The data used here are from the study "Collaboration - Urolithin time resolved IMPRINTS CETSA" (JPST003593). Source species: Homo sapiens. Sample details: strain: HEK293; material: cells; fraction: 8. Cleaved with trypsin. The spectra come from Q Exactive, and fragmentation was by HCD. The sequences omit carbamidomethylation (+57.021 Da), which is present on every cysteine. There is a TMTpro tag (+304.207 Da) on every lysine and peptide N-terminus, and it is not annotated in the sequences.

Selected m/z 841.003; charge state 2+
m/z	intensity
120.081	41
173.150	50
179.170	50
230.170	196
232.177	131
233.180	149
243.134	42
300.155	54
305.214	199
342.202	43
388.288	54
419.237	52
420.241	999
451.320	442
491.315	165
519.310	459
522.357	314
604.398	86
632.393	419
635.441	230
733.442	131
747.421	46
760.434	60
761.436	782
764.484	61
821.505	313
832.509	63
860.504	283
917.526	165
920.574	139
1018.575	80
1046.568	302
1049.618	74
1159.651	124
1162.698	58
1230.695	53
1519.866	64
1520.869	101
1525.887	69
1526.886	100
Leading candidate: DVLEVGELAK, probability 99%
Mods: only the fixed ones | Molecular formula: C63[13C]14H131N13[15N]4O23 | Intensity explained: 84% | Bonds covered: 9 of 9 | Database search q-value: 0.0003 | Taxon: Homo sapiens | Order taken from the database: none
Marked peaks:
- 243.134: internal-LE
- 300.155: internal-GEL
- 305.214: cleaved tag
- 342.202: internal-VLE
- 420.241: b1
- 451.320: y1
- 491.315: a2
- 519.310: b2
- 522.357: y2
- 604.398: a3
- 632.393: b3
- 635.441: y3
- 733.442: a4
- 761.436: b4
- 764.484: y4
- 821.505: y5
- 832.509: a5
- 860.504: b5
- 917.526: b6
- 920.574: y6
- 1018.575: a7
- 1046.568: b7
- 1049.618: y7
- 1159.651: b8
- 1162.698: y8
- 1230.695: b9